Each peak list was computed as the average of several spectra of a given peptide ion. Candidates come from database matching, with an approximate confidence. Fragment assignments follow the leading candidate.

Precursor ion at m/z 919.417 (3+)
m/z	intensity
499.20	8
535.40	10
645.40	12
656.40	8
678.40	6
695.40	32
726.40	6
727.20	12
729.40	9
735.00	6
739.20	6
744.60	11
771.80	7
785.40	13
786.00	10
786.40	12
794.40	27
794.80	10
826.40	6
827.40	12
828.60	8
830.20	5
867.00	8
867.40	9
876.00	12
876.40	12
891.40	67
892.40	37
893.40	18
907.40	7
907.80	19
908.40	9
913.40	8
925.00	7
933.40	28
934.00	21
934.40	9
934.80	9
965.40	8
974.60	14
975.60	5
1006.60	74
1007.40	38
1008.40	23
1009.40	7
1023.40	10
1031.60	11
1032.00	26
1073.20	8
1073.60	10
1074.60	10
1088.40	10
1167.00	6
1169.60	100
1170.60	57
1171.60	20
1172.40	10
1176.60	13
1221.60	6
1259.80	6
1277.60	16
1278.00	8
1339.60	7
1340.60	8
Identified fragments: 535.40 y5; 695.40 y6 +C[Carbamidomethyl]; 794.40 y7 +V; 891.40 y8 +P; 1006.60 y9 +D; 1169.60 y10 +Y; 1339.60 y12 +GI; 965.40 y17^2; 827.40 b9; 974.60 b10 +F; 1073.60 b11 +V; 794.80 b16^2; 876.40 b17^2 +Y; 933.40 b18^2 +D; 1031.60 b20^2 +PV; 678.40 y6-17; 867.00 b17-18^2; 828.60 b9 M+1; 892.40 y8 M+1; 975.60 b10 M+1; 1007.40 y9 M+1; 1170.60 y10 M+1
Peptide candidates:
1. SGGKPVETAFVDNDGIYDPVC[Carbamidomethyl]ESDGK (90%)
Modifications: carbamidomethylation on C21

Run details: The sample material stems from Danio rerio. These are CID spectra. MS2 resolution: low (0.5 m/z tolerance).